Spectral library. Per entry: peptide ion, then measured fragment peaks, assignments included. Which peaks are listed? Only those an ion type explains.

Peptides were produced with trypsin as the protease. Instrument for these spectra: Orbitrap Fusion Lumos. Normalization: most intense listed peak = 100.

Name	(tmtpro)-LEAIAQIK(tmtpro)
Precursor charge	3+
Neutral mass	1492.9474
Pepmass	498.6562
M/Z,Abundance,annotation
200.102,7,AQ internal
305.213,5,cleaved tag
390.302,3,a1
418.297,12,b1
451.319,69,y1
519.345,2,a2
547.340,37,b2
564.403,35,y2
590.382,8,a3
600.365,1,b3-H2O
618.376,100,b3
674.447,2,y3-H2O
675.434,12,y3-NH3
692.462,7,y3
703.466,6,a4
731.460,35,b4
746.468,2,y4-NH3
763.497,6,y4
802.497,16,b5
902.558,1,a6
930.555,6,b6
END
Reliability: 99%